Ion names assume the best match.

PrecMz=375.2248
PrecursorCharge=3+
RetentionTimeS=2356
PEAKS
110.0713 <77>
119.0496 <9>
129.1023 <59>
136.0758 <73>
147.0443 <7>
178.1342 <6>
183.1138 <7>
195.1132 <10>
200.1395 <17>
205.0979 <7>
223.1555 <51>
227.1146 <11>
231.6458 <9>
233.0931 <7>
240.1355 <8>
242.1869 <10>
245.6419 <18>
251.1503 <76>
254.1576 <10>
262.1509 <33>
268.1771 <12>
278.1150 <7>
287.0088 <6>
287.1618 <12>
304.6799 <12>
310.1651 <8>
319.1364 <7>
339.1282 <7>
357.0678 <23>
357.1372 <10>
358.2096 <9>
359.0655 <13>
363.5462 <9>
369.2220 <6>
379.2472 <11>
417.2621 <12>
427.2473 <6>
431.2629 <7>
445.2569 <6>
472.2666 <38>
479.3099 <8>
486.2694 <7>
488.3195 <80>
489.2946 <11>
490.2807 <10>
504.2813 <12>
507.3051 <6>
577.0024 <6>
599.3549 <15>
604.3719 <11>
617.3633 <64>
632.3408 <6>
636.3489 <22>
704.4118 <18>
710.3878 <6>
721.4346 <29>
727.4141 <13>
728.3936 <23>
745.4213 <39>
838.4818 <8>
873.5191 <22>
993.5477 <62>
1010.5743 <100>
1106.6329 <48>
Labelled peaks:
  488.3195 y4
  617.3633 y5
  745.4213 y6
  873.5191 y7
  251.1503 b2
  379.2472 b3
  507.3051 b4
  254.1576 b4 2+
  636.3489 b5
  358.2096 y3-NH3
  599.3549 y5-H2O
  727.4141 y6-H2O
  728.3936 y6-NH3
  489.2946 b4-H2O
  490.2807 b4-NH3
  245.6419 b4-NH3 2+
  310.1651 b5-NH3 2+
  223.1555 a2
  479.3099 a4
  369.2220 p-H2O 3+
  242.1869 int. LK
  486.2694 int. EISR
  110.0713 Imm-H
Best candidate: HLKQEISRL
Estimated confidence: 0.99
Calculated monoisotopic mass: 1122.6509 Da | Precursor mass error: +1.4 ppm | Intensity explained: 44% | Bond coverage: 4 of 8 | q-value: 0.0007 | Precursor neutral mass: 1122.653 Da | Residues whose order the peaks leave open: H1-L2, I6-L9

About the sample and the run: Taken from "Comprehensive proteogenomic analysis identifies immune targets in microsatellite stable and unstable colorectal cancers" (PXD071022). The sample originates from Homo sapiens. Protease: none. Measurements were performed with Orbitrap Ascend as the instrument.